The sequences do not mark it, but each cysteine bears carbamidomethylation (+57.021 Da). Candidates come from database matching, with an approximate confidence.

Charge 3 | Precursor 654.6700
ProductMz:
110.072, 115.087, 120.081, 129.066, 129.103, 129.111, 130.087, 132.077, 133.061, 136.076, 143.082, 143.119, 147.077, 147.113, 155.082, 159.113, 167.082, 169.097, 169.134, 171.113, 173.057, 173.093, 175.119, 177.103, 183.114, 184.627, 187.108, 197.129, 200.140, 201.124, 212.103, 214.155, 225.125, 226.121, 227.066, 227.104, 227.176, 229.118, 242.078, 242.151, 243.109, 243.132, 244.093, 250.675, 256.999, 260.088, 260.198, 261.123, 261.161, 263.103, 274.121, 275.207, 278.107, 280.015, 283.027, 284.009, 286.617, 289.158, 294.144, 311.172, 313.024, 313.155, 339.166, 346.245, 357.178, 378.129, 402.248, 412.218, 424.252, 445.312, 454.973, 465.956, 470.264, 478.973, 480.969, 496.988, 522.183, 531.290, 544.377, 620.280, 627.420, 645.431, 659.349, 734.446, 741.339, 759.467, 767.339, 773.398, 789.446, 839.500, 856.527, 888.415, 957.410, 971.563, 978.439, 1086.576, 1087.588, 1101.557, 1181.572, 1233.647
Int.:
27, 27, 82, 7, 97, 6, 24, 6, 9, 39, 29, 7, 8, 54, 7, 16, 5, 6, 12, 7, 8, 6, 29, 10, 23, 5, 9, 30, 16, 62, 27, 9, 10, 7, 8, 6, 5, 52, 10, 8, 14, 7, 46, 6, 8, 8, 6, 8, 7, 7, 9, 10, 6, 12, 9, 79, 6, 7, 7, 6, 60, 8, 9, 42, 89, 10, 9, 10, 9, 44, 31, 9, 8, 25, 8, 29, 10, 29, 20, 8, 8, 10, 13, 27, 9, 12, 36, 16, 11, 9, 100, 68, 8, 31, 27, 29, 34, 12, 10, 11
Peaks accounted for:
Imm-F 120.08
y(1)-H2O 129.10
y(1)-NH3 130.09
y(1) 147.11
a(2) 201.12
b(2) 229.12
internal DGS-H2O 242.08
internal DGS 260.09
y(2) 275.21
b(3)-H2O 339.17
y(3) 346.25
b(3) 357.18
internal FDD 378.13
internal PNTV 412.22
y(4) 445.31
b(4) 470.26
y(5) 544.38
y(6)-H2O 627.42
y(6) 645.43
y(7) 759.47
y(8)-NH3 839.50
y(8) 856.53
y(9) 971.56
y(10) 1086.58
y(10) M+1 1087.59
y(11) 1233.65
Likeliest peptide: LDQLDGSFDDPNTVVAKK, probability 99%
Precursor mass error: +7.1 ppm
Protein's organism: Homo sapiens
Neutral mass: 1960.988 Da
Order not shown by the fragments: L1-D2, D5-S7

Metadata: Organism of origin: Homo sapiens. Conditions of this sample: strain: HEK293T; material: cells; method: Q Exactive, data-dependent MS/MS. Digestion of the proteins employed trypsin. Fragmentation used: HCD.